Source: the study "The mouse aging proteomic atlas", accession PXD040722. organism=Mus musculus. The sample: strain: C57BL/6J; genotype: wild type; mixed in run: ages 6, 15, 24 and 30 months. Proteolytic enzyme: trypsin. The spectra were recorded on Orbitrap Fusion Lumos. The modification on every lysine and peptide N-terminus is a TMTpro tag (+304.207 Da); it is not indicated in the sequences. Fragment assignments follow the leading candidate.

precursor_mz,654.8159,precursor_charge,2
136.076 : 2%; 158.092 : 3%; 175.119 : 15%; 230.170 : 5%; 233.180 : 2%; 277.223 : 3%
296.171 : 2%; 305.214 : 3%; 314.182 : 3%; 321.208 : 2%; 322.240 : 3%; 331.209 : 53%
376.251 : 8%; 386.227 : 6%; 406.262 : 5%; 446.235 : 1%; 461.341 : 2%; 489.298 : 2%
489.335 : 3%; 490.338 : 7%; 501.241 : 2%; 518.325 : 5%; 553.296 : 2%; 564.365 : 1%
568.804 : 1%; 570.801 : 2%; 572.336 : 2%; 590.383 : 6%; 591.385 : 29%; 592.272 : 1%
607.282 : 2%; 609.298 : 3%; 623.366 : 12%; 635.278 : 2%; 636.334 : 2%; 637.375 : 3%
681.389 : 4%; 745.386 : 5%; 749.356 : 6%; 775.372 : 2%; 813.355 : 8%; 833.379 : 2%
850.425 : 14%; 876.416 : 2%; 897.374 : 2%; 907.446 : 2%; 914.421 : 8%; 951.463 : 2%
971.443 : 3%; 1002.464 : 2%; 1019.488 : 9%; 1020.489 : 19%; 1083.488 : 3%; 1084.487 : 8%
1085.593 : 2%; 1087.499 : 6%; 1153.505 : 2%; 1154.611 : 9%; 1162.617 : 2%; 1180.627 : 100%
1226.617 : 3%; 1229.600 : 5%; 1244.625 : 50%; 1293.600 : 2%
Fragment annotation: 175.119 (y1) | 331.209 (y3) | 446.235 (y4) | 609.298 (y5) | 406.262 (b1) | 553.296 (b2) | 158.092 (y1-NH3) | 314.182 (y3-NH3) | 592.272 (y5-NH3) | 489.298 (b2-CH4SO) | 636.334 (b3-CH4SO) | 914.421 (b5-CH4SO) | 971.443 (b6-CH4SO) | 136.076 (immonium Y) | 305.214 (whole tag)
Suggested sequence: TM(ox)M(ox)YDGVR
Est. probability: 0.99
Mods: oxidation on M2 and oxidation on M3
Elemental formula: C48[13C]7H90N12[15N]2O18S2
Backbone bonds with an ion: 6 of 7
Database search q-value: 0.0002
Protein: RalA-binding protein 1 (Ralbp1, Q62172)
Position in protein: 201-208
Measured neutral mass: 1307.617 Da
Residues whose order the peaks leave open: G6-V7